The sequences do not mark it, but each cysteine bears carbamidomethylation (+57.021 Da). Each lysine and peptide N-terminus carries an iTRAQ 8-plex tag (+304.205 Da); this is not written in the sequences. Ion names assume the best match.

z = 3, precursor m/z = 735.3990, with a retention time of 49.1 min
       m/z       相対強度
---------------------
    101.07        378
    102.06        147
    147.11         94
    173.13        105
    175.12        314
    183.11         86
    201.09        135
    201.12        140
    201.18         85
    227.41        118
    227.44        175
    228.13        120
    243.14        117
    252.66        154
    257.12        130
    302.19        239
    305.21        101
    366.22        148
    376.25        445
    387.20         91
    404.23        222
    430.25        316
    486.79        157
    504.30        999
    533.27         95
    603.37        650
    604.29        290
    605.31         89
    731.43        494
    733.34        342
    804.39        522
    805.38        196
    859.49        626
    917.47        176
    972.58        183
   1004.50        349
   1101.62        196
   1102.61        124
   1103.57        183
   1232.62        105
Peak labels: 101.07 [immonium Q], 102.06 [immonium E], 173.13 [int SL-CO], 175.12 [y1], 183.11 [int SL-H2O], 201.09 [int AE], 201.12 [int SL], 228.13 [int QV], 243.14 [int LE], 257.12 [int QQ], 376.25 [b1], 387.20 [y3-NH3], 404.23 [y3], 504.30 [b2], 533.27 [y4], 603.37 [b3], 731.43 [b4], 733.34 [y6], 804.39 [y7], 859.49 [b5], 917.47 [y8], 972.58 [b6], 1004.50 [y9], 1101.62 [b7], 1103.57 [y10], 1232.62 [y11]
Candidates:
#1 AQVQQLEVSLAEAETQR - 0.99
Chemical formula: C86[13C]7H158N27[15N]O33
Precursor mass error: +0.0 ppm
Bond coverage: 14 of 16
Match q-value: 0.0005
Order not fixed by the main ion series: E12-A13, T15-Q16

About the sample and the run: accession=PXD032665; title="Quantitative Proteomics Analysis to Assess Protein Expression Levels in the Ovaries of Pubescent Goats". Source organism: Capra hircus. Experimental condition: strain: Anhui white goat; material: ovary; itraq mix: prepubertal and pubertal ovaries. The digest was prepared with trypsin. Which instrument? Q Exactive HF.